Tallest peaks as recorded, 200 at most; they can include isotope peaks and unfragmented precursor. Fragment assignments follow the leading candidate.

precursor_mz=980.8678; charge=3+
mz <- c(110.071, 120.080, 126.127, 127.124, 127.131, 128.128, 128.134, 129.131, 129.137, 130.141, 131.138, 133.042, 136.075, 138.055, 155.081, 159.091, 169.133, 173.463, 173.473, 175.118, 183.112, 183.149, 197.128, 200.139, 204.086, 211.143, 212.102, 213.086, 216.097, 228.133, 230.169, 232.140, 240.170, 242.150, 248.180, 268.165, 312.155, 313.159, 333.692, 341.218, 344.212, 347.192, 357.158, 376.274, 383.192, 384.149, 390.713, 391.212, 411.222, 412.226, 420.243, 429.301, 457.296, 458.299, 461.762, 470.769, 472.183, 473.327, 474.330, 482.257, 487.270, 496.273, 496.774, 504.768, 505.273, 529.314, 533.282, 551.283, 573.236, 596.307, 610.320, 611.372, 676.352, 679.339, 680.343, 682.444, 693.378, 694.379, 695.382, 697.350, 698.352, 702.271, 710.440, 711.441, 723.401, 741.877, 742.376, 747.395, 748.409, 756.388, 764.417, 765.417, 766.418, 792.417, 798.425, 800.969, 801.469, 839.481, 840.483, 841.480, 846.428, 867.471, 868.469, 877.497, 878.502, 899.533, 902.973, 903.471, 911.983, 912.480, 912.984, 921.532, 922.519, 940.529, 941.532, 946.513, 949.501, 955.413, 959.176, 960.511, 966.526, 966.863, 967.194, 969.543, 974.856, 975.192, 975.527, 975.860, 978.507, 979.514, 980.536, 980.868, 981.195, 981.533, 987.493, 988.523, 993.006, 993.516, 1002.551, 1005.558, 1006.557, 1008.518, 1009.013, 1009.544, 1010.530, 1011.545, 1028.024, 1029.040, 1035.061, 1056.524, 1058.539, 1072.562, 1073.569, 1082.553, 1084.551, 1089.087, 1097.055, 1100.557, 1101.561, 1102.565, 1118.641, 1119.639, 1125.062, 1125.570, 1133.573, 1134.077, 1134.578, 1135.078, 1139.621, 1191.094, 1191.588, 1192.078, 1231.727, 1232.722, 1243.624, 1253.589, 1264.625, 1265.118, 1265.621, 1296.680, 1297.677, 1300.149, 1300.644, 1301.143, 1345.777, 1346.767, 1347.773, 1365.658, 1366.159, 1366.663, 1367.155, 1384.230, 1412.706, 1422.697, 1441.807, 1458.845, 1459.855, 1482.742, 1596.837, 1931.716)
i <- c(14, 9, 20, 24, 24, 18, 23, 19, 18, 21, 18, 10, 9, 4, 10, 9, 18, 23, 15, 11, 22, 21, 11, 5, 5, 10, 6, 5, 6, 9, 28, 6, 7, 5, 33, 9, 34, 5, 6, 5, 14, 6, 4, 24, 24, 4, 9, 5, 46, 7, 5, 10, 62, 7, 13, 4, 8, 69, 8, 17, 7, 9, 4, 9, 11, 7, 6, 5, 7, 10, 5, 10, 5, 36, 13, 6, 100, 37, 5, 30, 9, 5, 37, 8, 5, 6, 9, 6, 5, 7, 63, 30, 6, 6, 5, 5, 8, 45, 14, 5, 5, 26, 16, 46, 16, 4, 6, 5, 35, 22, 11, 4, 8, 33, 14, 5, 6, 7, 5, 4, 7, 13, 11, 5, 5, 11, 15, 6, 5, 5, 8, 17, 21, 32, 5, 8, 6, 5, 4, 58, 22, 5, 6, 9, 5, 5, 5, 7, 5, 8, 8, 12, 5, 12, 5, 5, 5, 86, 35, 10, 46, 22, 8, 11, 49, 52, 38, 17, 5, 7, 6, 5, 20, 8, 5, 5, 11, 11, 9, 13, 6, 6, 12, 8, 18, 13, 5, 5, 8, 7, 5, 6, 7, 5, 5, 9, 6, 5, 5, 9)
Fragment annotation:
* 110.07 = Imm-H
* 126.13 = tag reporter
* 127.12 = tag reporter
* 127.13 = tag reporter
* 128.13 = tag reporter
* 128.13 = tag reporter
* 129.13 = tag reporter
* 129.14 = tag reporter
* 130.14 = tag reporter
* 131.14 = tag reporter
* 133.04 = Imm-C(cam)
* 155.08 = PG internal
* 169.13 = PV-CO internal
* 175.12 = y1
* 183.15 = IP-CO internal
* 197.13 = PV internal
* 200.14 = LN-CO internal
* 211.14 = IP internal
* 212.10 = PGG internal
* 228.13 = LN internal
* 230.17 = whole tag
* 232.14 = y2
* 242.15 = LQ internal
* 268.17 = IPG internal
* 312.16 = PVD internal
* 313.16 = PVD internal iso1
* 341.22 = LNL internal
* 344.21 = b1
* 347.19 = y7++
* 357.16 = C[+57.0215]PV internal
* 383.19 = PGVE internal
* 429.30 = a2
* 457.30 = b2
* 458.30 = b2 iso1
* 472.18 = C[+57.0215]PVD internal
* 496.27 = PVDAL internal
* 610.32 = PVDALN internal
* 611.37 = b4
* 676.35 = y7-NH3
* 682.44 = a5
* 693.38 = y7
* 694.38 = y7 iso1
* 695.38 = y7 iso2
* 710.44 = b5
* 711.44 = b5 iso1
* 747.40 = y8-NH3
* 764.42 = y8
* 765.42 = y8 iso1
* 766.42 = y8 iso2
* 839.48 = b6
* 840.48 = b6 iso1
* 841.48 = b6 iso2
* 877.50 = y9
* 878.50 = y9 iso1
* 922.52 = b7-H2O
* 940.53 = b7
* 941.53 = b7 iso1
* 974.86 = p-H2O+++
* 975.19 = p-NH3+++
* 975.53 = p-NH3+++ iso1
* 975.86 = p-NH3+++ iso2
* 980.87 = p+++
* 981.20 = p+++ iso1
* 981.53 = p+++ iso2
* 988.52 = y10-NH3
* 1005.56 = y10
* 1006.56 = y10 iso1
* 1072.56 = a8
* 1073.57 = a8 iso1
* 1082.55 = b8-H2O
* 1100.56 = b8
* 1101.56 = b8 iso1
* 1102.57 = b8 iso2
* 1118.64 = y11
* 1119.64 = y11 iso1
* 1231.73 = y12
* 1232.72 = y12 iso1
* 1296.68 = b10
* 1297.68 = b10 iso1
* 1345.78 = y13
* 1458.85 = y14
* 1459.86 = y14 iso1
* 1482.74 = b12
Matches: {"[+229.1629]-NIPGVETC[+57.0215]PVDALNLLQLAPGGHLGR": "99%"}
Precursor mass error: -1.3 ppm | Protein: 60S ribosomal protein L4-like protein (CTHT_0061540, G0SFC3) | Protein's organism: Chaetomium thermophilum | Order not fixed by the main ion series: P3-G4, P9-V10, D11-A12, P20-L24

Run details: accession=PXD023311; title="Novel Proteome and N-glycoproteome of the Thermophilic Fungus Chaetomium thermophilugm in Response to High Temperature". The sample was sourced from Thermochaetoides thermophila. Recorded for this sample: strain: CGMCC 3.17990; material: mycelium; medium: CCM medium; time: 3 days growth; temperature: 30, 50 and 55 °C mixed in one TMT set; fraction: 2. Proteins were digested with trypsin. For these measurements the instrument was Q Exactive Plus and fragmentation was done by HCD.